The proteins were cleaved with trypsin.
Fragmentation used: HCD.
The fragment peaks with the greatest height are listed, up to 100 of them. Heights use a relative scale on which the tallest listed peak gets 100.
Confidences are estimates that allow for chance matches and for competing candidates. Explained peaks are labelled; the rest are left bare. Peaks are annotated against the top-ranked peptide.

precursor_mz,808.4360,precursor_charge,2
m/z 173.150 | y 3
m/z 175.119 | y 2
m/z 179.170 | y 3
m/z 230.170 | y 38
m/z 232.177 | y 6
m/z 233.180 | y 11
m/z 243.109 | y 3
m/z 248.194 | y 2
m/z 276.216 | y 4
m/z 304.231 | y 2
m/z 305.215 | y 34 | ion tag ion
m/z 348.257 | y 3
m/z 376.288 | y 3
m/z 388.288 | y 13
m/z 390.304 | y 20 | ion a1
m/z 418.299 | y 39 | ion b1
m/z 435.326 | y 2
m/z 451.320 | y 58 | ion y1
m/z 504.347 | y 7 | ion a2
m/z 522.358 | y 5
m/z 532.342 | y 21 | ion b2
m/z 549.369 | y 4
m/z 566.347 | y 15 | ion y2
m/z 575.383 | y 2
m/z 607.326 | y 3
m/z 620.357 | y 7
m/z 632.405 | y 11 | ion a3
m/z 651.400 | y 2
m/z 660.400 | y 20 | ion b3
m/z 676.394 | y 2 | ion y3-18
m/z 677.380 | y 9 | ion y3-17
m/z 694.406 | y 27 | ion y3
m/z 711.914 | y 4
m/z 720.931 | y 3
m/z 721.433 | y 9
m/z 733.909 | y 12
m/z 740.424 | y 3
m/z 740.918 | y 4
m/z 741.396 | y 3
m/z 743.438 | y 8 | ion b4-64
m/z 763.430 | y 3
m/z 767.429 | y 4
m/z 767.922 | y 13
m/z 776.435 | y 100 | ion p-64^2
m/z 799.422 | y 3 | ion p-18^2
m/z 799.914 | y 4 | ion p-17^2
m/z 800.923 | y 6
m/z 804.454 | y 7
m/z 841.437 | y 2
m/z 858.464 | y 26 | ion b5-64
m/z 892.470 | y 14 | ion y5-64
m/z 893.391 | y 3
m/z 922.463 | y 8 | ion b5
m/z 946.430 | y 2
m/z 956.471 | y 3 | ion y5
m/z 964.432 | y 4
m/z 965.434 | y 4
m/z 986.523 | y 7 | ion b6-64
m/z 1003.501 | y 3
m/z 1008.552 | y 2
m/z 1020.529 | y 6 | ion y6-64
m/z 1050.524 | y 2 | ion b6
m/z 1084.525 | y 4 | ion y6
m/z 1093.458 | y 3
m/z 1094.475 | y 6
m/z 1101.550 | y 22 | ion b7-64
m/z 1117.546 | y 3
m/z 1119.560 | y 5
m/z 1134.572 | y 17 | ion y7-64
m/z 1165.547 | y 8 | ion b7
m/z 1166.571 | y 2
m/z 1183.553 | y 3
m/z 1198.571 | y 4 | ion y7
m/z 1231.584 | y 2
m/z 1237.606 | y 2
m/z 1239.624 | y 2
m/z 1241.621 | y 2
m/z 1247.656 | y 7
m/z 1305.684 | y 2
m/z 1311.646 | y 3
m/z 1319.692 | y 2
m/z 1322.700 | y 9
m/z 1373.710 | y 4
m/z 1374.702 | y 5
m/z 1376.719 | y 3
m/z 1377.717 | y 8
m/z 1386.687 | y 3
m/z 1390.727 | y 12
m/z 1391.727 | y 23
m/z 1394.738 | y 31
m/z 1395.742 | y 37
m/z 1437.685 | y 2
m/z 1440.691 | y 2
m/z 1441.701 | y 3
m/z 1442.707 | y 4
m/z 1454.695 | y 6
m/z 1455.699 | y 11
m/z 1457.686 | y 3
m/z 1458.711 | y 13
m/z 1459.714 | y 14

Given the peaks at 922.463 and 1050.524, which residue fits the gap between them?
A residue mass of 128.059, that of glutamine (Q), matches the observed gap of 128.061.

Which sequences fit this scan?
[TMTpro]-LNQM[Oxidation]DQDK[TMTpro], 99%

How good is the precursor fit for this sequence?
Taking 808.4339 as the calculated m/z, the error equals +2.6 ppm.